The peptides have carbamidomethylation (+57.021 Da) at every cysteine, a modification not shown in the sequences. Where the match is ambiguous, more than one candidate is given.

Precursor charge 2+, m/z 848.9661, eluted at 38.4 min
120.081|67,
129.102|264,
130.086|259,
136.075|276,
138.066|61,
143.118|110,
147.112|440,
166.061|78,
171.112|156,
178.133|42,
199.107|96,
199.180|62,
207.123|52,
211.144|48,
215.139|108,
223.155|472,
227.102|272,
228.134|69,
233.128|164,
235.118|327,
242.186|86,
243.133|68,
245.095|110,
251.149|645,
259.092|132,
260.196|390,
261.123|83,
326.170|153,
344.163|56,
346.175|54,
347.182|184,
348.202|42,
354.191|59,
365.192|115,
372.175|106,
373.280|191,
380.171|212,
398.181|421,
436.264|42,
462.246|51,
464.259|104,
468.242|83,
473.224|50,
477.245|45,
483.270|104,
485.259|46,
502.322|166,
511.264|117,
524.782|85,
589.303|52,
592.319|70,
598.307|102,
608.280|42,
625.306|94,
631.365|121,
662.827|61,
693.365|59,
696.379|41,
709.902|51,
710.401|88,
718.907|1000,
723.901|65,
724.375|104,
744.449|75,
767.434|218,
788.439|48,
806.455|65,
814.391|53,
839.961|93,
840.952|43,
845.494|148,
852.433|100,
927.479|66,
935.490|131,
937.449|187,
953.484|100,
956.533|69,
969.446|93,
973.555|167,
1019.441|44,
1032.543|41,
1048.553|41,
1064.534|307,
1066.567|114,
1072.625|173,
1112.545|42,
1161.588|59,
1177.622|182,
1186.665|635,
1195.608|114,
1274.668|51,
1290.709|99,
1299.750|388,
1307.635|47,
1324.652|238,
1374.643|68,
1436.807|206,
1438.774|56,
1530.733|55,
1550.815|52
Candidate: YPHLNVQTLEELLK
Assignment confidence: firm, 99%
Calculated monoisotopic mass: 1695.9196 Da | Mass error: -1.1 ppm | Cleavages seen: 13 of 13 | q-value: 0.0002 | Organism: Coprothermobacter proteolyticus | Precursor neutral mass: 1695.918 Da | Stretches of unproven order: none
Peak assignments: {"147.112": "y1", "260.196": "y2", "373.280": "y3", "502.322": "y4", "631.365": "y5", "744.449": "y6", "845.494": "y7", "973.555": "y8", "1072.625": "y9", "1186.665": "y10", "1299.750": "y11", "1436.807": "y12", "718.907": "y12^2+", "767.434": "y13^2+", "261.123": "b2", "398.181": "b3", "511.264": "b4", "625.306": "b5", "724.375": "b6", "852.433": "b7", "953.484": "b8", "477.245": "b8^2+", "1066.567": "b9", "1195.608": "b10", "598.307": "b10^2+", "1324.652": "b11", "662.827": "b11^2+", "1550.815": "b13", "129.102": "y1-H2O", "130.086": "y1-NH3", "242.186": "y2-H2O", "956.533": "y8-NH3", "709.902": "y12-H2O^2+", "710.401": "y12-NH3^2+", "380.171": "b3-H2O", "608.280": "b5-NH3", "468.242": "b8-H2O^2+", "1048.553": "b9-H2O", "524.782": "b9-H2O^2+", "589.303": "b10-H2O^2+", "1307.635": "b11-NH3", "233.128": "a2", "483.270": "a4", "696.379": "a6", "839.961": "p-H2O^2+", "207.123": "int PH-CO", "215.139": "int TL", "223.155": "int HL-CO", "228.134": "int LN", "235.118": "int PH", "243.133": "int LE", "251.149": "int HL", "259.092": "int EE", "348.202": "int PHL", "365.192": "int HLN", "372.175": "int LEE", "462.246": "int PHLN", "464.259": "int HLNV", "473.224": "int TLEE", "485.259": "int LEEL", "136.075": "Imm-Y"}

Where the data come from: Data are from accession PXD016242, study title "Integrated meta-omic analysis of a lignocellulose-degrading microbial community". The protease used was trypsin. Peptides were fragmented with HCD and the spectra were recorded on Q Exactive.